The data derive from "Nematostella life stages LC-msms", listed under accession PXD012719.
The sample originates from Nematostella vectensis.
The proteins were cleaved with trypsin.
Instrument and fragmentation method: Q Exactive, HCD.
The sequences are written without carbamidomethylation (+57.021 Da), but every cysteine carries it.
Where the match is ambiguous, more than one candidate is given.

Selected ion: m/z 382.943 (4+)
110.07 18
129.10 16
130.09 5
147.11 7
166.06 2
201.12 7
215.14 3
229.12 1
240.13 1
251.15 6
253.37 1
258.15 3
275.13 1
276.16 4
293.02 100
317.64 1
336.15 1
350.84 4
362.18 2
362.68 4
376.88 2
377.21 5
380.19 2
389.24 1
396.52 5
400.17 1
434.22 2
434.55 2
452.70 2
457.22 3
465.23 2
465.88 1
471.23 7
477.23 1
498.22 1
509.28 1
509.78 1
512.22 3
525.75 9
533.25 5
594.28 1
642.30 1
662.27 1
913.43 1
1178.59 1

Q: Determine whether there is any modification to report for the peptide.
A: None to report.

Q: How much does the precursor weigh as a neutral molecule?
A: Result 1527.743 Da; calc: (m/z − 1.00728) × 4.

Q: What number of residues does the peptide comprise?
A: It contains 13 residues.

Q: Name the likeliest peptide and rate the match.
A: VELHHGDQSHIEK - 99%

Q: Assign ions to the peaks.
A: 110.07 H immonium; 129.10 y1-H2O; 130.09 y1-NH3; 147.11 y1; 201.12 a2; 229.12 b2; 240.13 b4++; 258.15 y2-H2O; 276.16 y2; 350.84 y9+++; 362.18 int. ELH-H2O; 362.68 y6-NH3++; 380.19 int. ELH; 389.24 y3; 396.52 y10+++; 434.22 y11+++; 434.55 y11+++ iso1; 457.22 y8++; 477.23 y12+++; 525.75 y9++; 594.28 y10++; 913.43 y8